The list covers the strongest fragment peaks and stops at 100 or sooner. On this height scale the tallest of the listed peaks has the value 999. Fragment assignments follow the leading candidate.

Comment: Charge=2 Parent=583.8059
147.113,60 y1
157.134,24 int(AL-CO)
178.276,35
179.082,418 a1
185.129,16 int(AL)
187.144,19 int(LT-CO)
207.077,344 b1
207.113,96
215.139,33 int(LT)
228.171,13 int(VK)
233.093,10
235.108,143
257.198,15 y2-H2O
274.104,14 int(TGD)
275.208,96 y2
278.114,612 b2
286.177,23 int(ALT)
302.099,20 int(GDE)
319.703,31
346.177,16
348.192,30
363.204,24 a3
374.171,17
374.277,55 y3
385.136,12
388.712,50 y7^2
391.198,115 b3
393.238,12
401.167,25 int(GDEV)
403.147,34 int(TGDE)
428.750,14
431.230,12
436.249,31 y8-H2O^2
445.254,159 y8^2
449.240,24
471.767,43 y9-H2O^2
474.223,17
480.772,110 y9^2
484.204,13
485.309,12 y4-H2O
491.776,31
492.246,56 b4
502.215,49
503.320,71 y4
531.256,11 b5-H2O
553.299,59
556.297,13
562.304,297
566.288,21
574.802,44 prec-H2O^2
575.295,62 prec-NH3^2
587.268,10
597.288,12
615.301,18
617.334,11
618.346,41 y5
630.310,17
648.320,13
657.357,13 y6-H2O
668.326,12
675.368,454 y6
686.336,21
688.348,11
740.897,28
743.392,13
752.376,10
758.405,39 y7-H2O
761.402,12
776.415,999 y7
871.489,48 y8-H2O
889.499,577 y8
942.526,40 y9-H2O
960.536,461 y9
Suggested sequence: (+43.01)-YALTGDEVKK
Probability: 85%
Could also be: none of these (confidence 15%)
Mods: carbamylation on the N-terminus | Monoisotopic mass: 1165.5979 Da | Mass error: -0.6 ppm | Matched intensity: 82% | Cleavages seen: 9 of 9 | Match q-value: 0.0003 | Observed mass: 1165.597 Da | Residues the ladder does not order: none

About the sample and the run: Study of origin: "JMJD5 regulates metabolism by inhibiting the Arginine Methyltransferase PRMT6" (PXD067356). Species listed for the study: Homo sapiens and Mus musculus. Recorded for this sample: genotype: JMJD5 catalytically dead mutant. The proteins had been digested by trypsin. Acquisition details: instrument Orbitrap Fusion Lumos, fragmentation HCD.